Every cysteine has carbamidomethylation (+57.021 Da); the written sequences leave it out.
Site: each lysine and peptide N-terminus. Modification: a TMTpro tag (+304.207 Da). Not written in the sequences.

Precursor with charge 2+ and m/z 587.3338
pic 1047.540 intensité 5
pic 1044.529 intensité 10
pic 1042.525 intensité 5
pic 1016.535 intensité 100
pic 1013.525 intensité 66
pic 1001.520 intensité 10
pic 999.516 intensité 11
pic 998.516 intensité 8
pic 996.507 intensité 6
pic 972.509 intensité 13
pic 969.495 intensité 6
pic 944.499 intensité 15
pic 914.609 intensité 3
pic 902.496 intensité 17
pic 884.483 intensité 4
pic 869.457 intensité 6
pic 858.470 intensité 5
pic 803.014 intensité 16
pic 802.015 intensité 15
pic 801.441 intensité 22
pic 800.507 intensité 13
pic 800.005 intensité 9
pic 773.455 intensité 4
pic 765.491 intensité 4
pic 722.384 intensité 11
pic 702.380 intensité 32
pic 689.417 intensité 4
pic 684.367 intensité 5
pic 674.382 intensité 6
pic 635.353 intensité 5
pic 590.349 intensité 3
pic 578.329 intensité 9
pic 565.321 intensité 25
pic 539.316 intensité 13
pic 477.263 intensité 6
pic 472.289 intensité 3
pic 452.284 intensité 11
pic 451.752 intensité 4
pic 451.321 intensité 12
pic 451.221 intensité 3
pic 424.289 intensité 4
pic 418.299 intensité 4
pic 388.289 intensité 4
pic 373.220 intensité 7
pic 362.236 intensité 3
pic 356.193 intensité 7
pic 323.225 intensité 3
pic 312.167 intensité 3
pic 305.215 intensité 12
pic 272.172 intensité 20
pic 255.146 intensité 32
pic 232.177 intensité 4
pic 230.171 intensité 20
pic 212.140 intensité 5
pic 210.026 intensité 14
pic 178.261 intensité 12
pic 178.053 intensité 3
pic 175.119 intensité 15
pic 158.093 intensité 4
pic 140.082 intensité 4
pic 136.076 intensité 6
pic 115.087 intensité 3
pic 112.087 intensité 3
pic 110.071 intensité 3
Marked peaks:
  175.119 y1
  272.172 y2
  373.220 y3
  472.289 y4
  635.353 y5
  722.384 y6
  452.284 b1
  539.316 b2
  702.380 b3
  801.441 b4
  902.496 b5
  158.093 y1-NH3
  255.146 y2-NH3
  356.193 y3-NH3
  684.367 b3-H2O
  884.483 b5-H2O
  424.289 a1
  674.382 a3
  773.455 a4
  578.329 p-H2O 2+
  451.221 SYVT internal
  112.087 R-NH3 immonium
  136.076 Y immonium
  305.215 intact tag
Putative IDs: {"FSYVTPR": "confident"}
Modifications: only the fixed ones | Molecular formula: C49[13C]7H85N11[15N]2O14 | Calculated monoisotopic mass: 1172.6514 Da | Precursor error: +1.4 ppm | Backbone bonds with an ion: 6 of 6 | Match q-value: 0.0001 | Source protein: Ubiquitin carboxyl-terminal hydrolase 15 (Usp15, Q8R5H1) | Protein's organism: Mus musculus | Precursor neutral mass: 1172.653 Da

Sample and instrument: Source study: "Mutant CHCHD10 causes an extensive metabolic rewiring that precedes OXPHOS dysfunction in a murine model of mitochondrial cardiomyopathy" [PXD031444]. Sample species: Mus musculus. Recorded for this sample: material: heart. Digested with trypsin. These are HCD spectra acquired on Orbitrap Fusion Lumos.